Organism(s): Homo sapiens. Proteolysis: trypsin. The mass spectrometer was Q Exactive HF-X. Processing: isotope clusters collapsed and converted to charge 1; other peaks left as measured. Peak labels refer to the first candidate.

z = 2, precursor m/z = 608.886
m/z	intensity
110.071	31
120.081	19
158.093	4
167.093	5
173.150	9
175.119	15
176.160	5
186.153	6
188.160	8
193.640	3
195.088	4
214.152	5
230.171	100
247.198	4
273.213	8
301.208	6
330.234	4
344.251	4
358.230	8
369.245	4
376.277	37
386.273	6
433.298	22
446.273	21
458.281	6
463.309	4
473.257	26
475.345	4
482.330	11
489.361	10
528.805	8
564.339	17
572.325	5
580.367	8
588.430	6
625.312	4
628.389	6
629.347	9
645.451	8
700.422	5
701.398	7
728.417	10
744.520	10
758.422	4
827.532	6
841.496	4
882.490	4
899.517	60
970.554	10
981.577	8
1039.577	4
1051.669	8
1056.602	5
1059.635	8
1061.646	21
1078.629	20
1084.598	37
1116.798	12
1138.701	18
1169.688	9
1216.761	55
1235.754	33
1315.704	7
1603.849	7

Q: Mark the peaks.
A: 230.17: intact tag, 273.21: a1, 301.21: b1, 330.23: a2, 358.23: b2, 376.28: y1, 473.26: b3, 489.36: y2, 572.33: b4, 588.43: y3, 629.35: b5, 645.45: y4, 700.42: a6, 728.42: b6, 744.52: y5, 841.50: b7, 1216.76: precursor

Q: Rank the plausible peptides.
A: [+229.1629]-AGDVGVLK[+229.1629]
Assignment confidence: firm, 99%